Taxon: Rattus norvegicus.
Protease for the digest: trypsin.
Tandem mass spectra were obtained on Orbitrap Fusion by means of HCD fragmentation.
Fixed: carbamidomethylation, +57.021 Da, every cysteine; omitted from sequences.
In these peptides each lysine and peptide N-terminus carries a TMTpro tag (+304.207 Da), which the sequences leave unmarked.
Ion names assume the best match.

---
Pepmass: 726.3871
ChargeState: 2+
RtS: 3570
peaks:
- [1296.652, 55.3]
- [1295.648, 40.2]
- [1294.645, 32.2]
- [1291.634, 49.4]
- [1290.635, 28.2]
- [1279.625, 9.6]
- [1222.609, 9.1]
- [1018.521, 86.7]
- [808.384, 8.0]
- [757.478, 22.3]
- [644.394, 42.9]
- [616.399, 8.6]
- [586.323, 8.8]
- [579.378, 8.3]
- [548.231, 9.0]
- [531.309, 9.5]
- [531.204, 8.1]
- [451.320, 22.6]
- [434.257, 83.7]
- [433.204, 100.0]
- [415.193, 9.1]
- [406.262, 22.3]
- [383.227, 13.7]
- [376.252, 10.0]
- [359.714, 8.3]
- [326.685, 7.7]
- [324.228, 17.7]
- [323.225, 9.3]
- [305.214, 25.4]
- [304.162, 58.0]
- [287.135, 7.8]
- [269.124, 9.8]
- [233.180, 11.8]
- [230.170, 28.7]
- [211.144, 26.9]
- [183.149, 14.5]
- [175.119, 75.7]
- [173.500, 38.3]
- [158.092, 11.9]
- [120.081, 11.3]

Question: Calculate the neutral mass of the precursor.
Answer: Computed: 1450.760 Da. Method: (m/z − 1.00728) × 2.

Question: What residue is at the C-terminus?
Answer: R (arginine).

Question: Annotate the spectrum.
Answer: y3+ = 433.204, y8+ = 1018.521, b1+ = 434.257, y1+ = 175.119, y2+ = 304.162, b3+ = 644.394, internal PL = 211.144, intact tag = 305.214, a1+ = 406.262, b4+ = 757.478, internal PLI = 324.228, internal PL-CO = 183.149, y1-NH3+ = 158.092, imm(F) = 120.081, b2+ = 531.309, y3-H2O+ = 415.193, y4+ = 548.231, internal PLIFD = 586.323, a3+ = 616.399, y4-NH3+ = 531.204, y6+ = 808.384, y2-NH3+ = 287.135

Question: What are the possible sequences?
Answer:
- EPLIFDEER - 99%

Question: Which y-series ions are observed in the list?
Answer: y1, y2, y3, y4, y6 and y8.

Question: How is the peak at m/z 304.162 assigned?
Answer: Ion: y2+. m/z: 304.162. Corresponds to the last 2 residues (ER), charge 1+.